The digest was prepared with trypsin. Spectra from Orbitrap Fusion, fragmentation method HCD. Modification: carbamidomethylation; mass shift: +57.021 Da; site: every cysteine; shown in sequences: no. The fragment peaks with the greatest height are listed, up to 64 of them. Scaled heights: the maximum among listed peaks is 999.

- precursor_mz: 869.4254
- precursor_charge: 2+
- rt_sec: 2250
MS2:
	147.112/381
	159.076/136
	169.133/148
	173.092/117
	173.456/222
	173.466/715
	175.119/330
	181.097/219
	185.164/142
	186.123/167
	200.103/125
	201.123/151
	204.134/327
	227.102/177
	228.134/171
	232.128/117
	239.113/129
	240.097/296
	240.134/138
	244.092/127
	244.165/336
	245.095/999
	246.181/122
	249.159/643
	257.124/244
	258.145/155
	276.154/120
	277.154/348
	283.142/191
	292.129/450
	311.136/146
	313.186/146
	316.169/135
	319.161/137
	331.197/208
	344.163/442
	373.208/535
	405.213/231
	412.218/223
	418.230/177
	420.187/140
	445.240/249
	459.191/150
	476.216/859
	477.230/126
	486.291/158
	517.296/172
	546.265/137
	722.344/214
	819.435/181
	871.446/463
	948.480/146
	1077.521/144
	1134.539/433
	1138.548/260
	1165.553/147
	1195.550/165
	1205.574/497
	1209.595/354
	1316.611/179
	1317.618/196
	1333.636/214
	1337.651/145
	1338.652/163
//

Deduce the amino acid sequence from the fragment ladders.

The neutral mass is 1736.836 Da for the 2+ precursor at m/z 869.4254.

y series from the C-terminal end, starting value H2O + H+ (19.018):
y1 147.112: +128.094 = K
y2 244.165: +97.053 = P
y3 331.197: +87.032 = S
y4 445.240: +114.043 = N
y? 819.435: +374.195 = a gap of unknown composition
y? 948.480: +129.045 = E
y? 1077.521: +129.041 = E
y? 1134.539: +57.018 = G
y? 1205.574: +71.035 = A
y? 1333.636: +128.062 = Q
Whole peptide (MH+) minus the last y ion: 404.21 = a gap of unknown composition

b-ion series, N-terminus onward, starting at 1.007 (a proton):
b2 277.154: +276.147 = a gap (could be L/I + Y, in either order)
b3 405.213: +128.059 = Q

The steps fix {276.147}QQAGEE{374.195}NSPK, where a mass stands for residues that they leave open.

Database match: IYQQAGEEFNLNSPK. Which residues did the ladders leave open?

- IY: calculated 276.147, observed 276.147
- FNL: calculated 374.195, observed 374.195
Whole peptide: calculated 1736.837 Da, measured 1736.836.

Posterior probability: 99%
Marked peaks: 147.112 (y1), 244.165 (y2), 249.159 (a2), 257.124 (QAG internal), 277.154 (b2), 313.186 (y3-18), 331.197 (y3), 405.213 (b3), 412.218 (LNSP internal), 420.187 (YQQ internal), 445.240 (y4), 722.344 (y13-18^2+), 819.435 (y7), 948.480 (y8), 1077.521 (y9), 1134.539 (y10), 1205.574 (y11), 1316.611 (y12-17), 1317.618 (y12-17 13C), 1333.636 (y12)